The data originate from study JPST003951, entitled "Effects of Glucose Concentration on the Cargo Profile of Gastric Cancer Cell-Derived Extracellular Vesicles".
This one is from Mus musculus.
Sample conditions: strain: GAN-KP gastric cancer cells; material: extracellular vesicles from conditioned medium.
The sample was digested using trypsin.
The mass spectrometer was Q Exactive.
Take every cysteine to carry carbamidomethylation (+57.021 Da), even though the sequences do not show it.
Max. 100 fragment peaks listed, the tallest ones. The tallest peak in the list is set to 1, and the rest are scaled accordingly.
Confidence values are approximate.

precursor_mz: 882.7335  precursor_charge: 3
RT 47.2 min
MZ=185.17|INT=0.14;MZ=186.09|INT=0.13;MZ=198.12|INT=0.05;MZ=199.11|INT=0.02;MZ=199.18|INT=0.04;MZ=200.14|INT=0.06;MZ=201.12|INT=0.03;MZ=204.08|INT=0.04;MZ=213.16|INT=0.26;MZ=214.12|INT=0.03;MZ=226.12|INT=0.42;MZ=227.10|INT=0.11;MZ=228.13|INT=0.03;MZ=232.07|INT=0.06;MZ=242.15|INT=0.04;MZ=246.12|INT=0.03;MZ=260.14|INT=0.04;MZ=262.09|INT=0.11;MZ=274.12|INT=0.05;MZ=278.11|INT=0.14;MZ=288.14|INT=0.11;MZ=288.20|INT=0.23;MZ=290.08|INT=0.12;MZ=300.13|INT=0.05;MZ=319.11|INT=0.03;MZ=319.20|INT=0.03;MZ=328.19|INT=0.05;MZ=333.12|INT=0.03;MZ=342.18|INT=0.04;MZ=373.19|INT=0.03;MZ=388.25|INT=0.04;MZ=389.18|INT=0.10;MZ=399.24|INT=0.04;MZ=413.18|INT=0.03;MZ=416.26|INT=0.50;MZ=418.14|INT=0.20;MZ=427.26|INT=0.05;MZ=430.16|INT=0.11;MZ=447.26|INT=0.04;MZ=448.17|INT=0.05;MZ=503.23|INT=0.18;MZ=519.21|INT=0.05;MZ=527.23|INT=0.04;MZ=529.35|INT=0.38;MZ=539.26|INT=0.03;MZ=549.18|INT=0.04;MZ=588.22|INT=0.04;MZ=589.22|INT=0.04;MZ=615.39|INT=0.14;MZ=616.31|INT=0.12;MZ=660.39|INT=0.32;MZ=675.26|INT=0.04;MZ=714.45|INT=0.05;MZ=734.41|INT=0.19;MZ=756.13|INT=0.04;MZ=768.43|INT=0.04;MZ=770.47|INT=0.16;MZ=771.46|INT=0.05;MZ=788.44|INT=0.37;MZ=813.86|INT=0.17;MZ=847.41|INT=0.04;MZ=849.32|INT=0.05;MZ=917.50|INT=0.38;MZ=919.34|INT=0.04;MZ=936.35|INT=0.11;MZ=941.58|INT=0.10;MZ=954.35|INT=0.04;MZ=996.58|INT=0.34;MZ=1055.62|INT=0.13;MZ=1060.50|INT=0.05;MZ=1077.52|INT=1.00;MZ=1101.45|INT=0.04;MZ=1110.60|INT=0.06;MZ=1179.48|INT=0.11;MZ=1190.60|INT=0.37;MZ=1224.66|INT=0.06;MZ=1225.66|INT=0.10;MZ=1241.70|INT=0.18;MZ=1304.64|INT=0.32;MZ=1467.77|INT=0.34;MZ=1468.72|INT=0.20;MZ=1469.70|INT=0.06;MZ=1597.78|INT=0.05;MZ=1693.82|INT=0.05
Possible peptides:
1) WTCASSSSSPQYNICEQMIQIR: 99%
Mods: only the fixed ones
Formula: C110H172N32O38S3
Theoretical neutral mass: 2645.1672 Da
Precursor mass error: +4.3 ppm
Bond coverage: 14 of 21
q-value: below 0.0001
Source protein: Cytoplasmic FMR1-interacting protein 1 (Cyfip1, Q7TMB8)
Taxon: Mus musculus
Observed mass: 2645.179 Da
Peak identities:
198.12 int. PQ-CO
200.14 int. NI-CO
226.12 int. PQ
228.13 int. NI
232.07 int. CA
242.15 int. IQ
260.14 a2
262.09 int. TC
274.12 int. IC
278.11 int. YN
288.14 b2
288.20 y2
290.08 int. CE
319.11 int. CAS
333.12 int. TCA
373.19 int. QMI
389.18 int. PQY
399.24 y3-NH3
416.26 y3
418.14 int. CEQ
430.16 b3-H2O
448.17 b3
503.23 int. PQYN
519.21 b4
529.35 y4
539.26 y8(2+)
549.18 int. CEQM
588.22 b5-H2O
660.39 y5
675.26 b6-H2O
788.44 y6
849.32 b8-H2O
917.50 y7
936.35 b9-H2O
954.35 b9
1060.50 y8-NH3
1077.52 y8
1179.48 b11
1190.60 y9
1304.64 y10